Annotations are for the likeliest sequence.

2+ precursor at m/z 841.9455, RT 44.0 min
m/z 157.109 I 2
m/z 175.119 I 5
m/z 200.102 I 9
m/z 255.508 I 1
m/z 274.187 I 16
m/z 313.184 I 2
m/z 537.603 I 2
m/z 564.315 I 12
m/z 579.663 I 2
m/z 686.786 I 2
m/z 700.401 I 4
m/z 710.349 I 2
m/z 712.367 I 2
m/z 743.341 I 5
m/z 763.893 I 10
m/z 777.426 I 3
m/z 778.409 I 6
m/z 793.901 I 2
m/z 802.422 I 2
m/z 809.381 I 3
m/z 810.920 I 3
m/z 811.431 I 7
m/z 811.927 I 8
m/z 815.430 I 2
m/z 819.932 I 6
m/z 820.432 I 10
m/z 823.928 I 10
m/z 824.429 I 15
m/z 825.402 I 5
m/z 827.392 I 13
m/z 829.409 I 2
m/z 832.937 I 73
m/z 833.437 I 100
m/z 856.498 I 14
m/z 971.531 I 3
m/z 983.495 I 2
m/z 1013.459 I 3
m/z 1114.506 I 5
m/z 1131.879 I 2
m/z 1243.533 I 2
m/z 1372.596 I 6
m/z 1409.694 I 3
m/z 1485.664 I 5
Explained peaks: precursor-NH3++ 833.437 | precursor-H2O++ 832.937 | y2 274.187 | y7 856.498 | b7 827.392 | y9++ 564.315 | y1 175.119 | y6 700.401 | y13++ 777.426 | b7-H2O 809.381 | b12 1409.694 | y8 971.531 | b8 983.495 | y1-H2O 157.109 | b6 712.367
Candidate peptides:
- EITPDRDRPVTEVR - high, 99%
Molecular formula: C70H119N23O25
Calculated monoisotopic mass: 1681.8747 Da
Observed mass: 1681.876 Da

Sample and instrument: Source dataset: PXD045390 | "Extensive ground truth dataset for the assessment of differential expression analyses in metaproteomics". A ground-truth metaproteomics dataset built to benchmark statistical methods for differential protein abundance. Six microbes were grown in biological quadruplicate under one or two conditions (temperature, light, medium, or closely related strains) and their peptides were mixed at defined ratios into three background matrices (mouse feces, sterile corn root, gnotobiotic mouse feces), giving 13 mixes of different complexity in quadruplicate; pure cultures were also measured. The proteins had been digested by trypsin. Tandem mass spectra were obtained on Orbitrap Exploris 480 by means of HCD fragmentation.